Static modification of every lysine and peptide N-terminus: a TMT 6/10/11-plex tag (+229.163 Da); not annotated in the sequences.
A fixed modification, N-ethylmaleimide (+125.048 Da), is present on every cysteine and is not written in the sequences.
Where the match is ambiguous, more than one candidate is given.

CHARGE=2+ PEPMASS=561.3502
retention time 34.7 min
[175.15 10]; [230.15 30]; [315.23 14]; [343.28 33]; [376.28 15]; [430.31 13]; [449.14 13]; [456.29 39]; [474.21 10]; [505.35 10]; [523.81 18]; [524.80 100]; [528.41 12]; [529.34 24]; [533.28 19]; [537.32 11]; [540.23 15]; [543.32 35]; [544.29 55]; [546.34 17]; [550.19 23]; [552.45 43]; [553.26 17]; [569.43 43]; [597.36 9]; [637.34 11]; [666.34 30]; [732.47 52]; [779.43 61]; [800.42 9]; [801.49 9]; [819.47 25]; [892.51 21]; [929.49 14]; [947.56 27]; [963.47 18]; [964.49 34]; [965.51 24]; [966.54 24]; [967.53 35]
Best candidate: LLLYSQR
Estimated probability: 0.99
Mass error: +4.6 ppm
Bond coverage: 6 of 6
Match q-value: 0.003
Organism: Mus musculus
Precursor neutral mass: 1120.686 Da
Annotated peaks:
- y1, 175.15
- y4, 553.26
- y5, 666.34
- y6, 779.43
- b1, 343.28
- b2, 456.29
- b3, 569.43
- b4, 732.47
- b5, 819.47
- b6, 947.56
- b5-H2O, 801.49
- b6-H2O, 929.49
- a1, 315.23
- parent-H2O^2, 552.45

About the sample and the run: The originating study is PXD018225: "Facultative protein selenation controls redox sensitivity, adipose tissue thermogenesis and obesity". In terms of species, the sample is from Mus musculus. The enzyme used for digestion was trypsin. Fragmentation: CID; instrument: LTQ Orbitrap Velos. Low-resolution MS/MS; allow 0.5 m/z on fragment masses.